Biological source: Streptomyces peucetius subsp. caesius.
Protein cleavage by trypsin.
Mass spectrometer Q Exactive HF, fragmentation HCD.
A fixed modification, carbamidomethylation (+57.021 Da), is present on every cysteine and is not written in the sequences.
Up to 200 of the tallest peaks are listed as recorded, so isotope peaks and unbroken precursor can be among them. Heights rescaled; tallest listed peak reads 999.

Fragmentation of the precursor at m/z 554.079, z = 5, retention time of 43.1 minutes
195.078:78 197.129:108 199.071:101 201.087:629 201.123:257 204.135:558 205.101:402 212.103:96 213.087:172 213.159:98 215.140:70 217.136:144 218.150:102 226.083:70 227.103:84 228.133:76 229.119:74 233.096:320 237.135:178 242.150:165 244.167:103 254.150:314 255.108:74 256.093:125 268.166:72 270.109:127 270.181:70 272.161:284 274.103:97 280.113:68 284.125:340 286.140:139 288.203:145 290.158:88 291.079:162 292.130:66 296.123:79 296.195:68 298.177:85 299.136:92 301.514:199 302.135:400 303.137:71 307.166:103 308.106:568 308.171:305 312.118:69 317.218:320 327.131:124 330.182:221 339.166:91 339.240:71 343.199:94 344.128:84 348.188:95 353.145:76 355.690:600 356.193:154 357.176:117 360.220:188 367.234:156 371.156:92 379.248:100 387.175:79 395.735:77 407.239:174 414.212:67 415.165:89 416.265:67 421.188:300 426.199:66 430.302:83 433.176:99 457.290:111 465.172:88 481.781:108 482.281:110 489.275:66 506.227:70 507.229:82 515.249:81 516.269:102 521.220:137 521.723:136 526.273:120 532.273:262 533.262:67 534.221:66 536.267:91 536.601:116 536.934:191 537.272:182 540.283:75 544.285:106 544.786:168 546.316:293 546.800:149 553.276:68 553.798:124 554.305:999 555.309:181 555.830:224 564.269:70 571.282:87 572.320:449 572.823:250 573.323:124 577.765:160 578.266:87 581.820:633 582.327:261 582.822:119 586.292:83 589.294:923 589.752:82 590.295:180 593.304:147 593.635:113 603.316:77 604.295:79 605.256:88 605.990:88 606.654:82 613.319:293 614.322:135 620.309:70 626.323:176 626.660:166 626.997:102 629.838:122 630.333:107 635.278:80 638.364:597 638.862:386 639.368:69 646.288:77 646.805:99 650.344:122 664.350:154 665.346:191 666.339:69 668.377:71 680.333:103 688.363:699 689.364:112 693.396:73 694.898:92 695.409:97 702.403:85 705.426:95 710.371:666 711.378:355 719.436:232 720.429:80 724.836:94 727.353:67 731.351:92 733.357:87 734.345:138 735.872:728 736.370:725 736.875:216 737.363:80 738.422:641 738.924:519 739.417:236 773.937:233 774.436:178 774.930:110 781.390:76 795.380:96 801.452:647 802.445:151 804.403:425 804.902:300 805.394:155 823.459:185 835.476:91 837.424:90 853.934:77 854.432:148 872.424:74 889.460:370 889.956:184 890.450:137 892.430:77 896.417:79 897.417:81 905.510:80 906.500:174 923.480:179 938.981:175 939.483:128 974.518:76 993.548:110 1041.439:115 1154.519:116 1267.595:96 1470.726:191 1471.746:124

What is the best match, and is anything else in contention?
- AETMLGDTAVAVHPDDERYQHLIGK | almost certain, 99%

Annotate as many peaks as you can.
735.87 [y12++], 736.37 [y12++ M+1], 201.09 [b2], 204.14 [y2], 572.32 [y9++], 804.40 [y13++], 302.14 [b3], 889.46 [y15++], 284.13 [b3-H2O], 317.22 [y3], 254.15 [internal-TAV-H2O], 308.17 [internal-AVH], 804.90 [y13++ M+1], 272.16 [internal-TAV], 572.82 [y9++ M+1], 736.88 [y12++ M+2], 536.93 [y13+++ M+1], 1470.73 [y12], 889.96 [y15++ M+1], 537.27 [y13+++ M+2], 626.32 [y16+++], 938.98 [y16++], 407.24 [internal-VAVH], 626.66 [y16+++ M+1], 242.15 [internal-AVA], 854.43 [y14++ M+1], 593.30 [y15+++], 286.14 [internal-LGD], 939.48 [y16++ M+1], 256.09 [internal-GDT-H2O], 573.32 [y9++ M+2], 629.84 [y10++], 536.60 [y13+++], 593.64 [y15+++ M+1], 630.33 [y10++ M+1], 627.00 [y16+++ M+2], 433.18 [b4], 274.10 [internal-GDT], 695.41 [y6], 795.38 [y13-H2O++], 343.20 [internal-TAVA], 415.17 [b4-H2O], 465.17 [internal-HPDD], 430.30 [y4], 853.93 [y14++], 974.52 [y17++], 303.14 [b3 M+1], 270.18 [internal-VAV], 727.35 [y12-NH3++]

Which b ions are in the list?
b2, b3 and b4.

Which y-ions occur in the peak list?
y2, y3, y4, y6, y9, y10, y12, y13, y14, y15, y16 and y17.

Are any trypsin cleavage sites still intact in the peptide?
Uncut after R18; total 1.

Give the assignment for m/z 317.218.
The ion at m/z 317.218 is y3, corresponding to the last 3 residues (IGK), charge 1+.